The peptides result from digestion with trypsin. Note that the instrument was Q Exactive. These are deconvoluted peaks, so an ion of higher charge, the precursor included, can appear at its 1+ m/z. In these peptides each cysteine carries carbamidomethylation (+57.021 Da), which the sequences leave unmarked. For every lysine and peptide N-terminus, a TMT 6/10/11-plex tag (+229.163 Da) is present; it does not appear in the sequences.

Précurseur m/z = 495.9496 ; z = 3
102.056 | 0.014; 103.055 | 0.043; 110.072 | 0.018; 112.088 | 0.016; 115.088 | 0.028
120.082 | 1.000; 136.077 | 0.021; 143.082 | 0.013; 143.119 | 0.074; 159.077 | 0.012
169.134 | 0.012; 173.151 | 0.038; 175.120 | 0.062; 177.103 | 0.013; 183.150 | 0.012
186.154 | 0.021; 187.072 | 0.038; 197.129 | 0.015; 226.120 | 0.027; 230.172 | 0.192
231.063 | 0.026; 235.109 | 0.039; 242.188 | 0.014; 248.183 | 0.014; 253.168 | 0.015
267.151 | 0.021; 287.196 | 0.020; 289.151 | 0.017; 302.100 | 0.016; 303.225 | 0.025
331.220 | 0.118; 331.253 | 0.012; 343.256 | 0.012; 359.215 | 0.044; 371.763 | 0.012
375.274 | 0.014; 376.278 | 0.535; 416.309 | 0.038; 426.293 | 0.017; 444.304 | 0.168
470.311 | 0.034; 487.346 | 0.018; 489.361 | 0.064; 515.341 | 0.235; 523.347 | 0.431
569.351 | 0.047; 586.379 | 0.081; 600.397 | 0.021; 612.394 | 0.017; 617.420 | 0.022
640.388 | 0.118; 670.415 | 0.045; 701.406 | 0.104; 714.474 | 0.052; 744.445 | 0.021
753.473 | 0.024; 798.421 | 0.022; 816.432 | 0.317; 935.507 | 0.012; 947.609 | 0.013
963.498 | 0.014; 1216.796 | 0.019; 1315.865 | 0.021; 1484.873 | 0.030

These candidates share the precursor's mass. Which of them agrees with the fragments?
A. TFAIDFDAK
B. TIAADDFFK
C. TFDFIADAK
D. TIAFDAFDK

Option: B; peptide: TIAADDFFK.

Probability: 0.99
Interpreted peaks: internal AA-CO 115.088; imm F 120.082; internal AA 143.082; internal AD-CO 159.077; internal AD 187.072; tag ion 230.172; internal DD 231.063; internal ADD 302.100; a1 303.225; b1 331.220; y1 376.278; a2 416.309; b2-H2O 426.293; b2 444.304; a3 487.346; b3 515.341; y2 523.347; b4 586.379; y3 670.415; b5 701.406; b6-H2O 798.421; b6 816.432; a7 935.507; b7 963.498